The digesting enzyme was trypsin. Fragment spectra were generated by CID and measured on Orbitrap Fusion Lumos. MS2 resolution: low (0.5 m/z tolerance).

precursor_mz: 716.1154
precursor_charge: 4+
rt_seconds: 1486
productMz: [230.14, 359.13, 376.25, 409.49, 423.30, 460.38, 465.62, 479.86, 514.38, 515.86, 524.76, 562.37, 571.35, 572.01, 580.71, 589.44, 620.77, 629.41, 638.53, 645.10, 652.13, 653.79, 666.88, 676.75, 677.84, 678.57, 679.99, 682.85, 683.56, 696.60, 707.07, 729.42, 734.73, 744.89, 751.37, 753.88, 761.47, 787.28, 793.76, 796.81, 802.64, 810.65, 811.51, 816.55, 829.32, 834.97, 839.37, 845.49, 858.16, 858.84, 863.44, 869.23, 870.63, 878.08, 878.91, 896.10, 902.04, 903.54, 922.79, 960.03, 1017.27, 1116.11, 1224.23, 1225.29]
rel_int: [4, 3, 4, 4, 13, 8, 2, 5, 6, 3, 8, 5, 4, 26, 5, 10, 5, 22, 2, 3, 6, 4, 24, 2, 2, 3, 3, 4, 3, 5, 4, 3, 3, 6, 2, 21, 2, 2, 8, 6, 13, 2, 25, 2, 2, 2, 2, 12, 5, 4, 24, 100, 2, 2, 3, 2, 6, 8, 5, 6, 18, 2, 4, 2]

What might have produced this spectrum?
[+229.1629]-EK[+229.1629]EIS[+79.9663]DDEAEEEK[+229.1629]GEK[+229.1629]
Certainty: high
Lower-ranked matches: none close

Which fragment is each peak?
869.23 y11(2+) | 572.01 b6-H3PO4(2+) | 811.51 y10(2+) | 629.41 b7-H3PO4(2+) or y12-H2O(3+) | 753.88 y9(2+) | 423.30 b3(2+) | 802.64 y10-H2O(2+) or y15-H3PO4(3+) | 845.49 b3 | 589.44 y6(2+) | 793.76 b10-H3PO4(2+) | 460.38 y4(2+) or y8(3+) | 903.54 y12-H3PO4(2+) | 514.38 b5-H3PO4(2+) | 960.03 y13-H3PO4(2+) | 562.37 y3 | 479.86 b4(2+) | 620.77 b6(2+) | 376.25 y1 | 729.42 b9-H3PO4(2+)

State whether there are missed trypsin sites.
2 altogether: after K2 and K13.

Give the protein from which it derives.
Heat shock protein HSP 90-beta (HSP90AB1, P08238), residues 222 to 237.